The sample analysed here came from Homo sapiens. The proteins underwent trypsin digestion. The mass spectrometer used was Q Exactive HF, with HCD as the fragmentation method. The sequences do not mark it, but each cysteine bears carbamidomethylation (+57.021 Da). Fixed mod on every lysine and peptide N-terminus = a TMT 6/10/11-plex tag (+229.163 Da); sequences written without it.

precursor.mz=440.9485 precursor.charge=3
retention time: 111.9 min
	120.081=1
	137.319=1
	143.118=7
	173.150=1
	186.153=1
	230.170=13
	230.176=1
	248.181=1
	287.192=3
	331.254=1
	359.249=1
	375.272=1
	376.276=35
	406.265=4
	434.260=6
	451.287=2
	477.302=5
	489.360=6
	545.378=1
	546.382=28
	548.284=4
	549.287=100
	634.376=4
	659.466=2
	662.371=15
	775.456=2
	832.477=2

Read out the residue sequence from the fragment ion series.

The precursor at m/z 440.9485, charge 3+, has a neutral mass of 1319.824 Da.

y series | from C-terminus | start H2O + H+ (19.018):
y1 376.276: +357.258 = K(+229.16)
y2 489.360: +113.084 = L/I
y3 546.382: +57.022 = G
y4 659.466: +113.084 = L/I
Last y ion to whole peptide (MH+): 661.36 = unidentified residues

b-ion series, N-terminus onward, starting at 1.007 (a proton):
b1 287.192: +286.185 = G with the terminal +229.16
b2 434.260: +147.068 = F
b3 549.287: +115.027 = D
b4 662.371: +113.084 = L/I
b5 775.456: +113.085 = L/I
b6 832.477: +57.021 = G
MH+ less water exceeds the last b ion by 470.34, corresponding to a gap that fits K(+229.16) + L/I (order open)

GFDILGIK matches; calculated mass 1319.822 Da. The masses do not tell L from I, so that choice is not read from the ladders.

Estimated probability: 0.99
Labelled peaks: 120.081 [imm. F]; 230.170 [cleaved tag]; 287.192 [b1]; 359.249 [y1-NH3]; 376.276 [y1]; 406.265 [a2]; 434.260 [b2]; 489.360 [y2]; 546.382 [y3]; 549.287 [b3]; 634.376 [a4]; 659.466 [y4]; 662.371 [b4]; 775.456 [b5]; 832.477 [b6]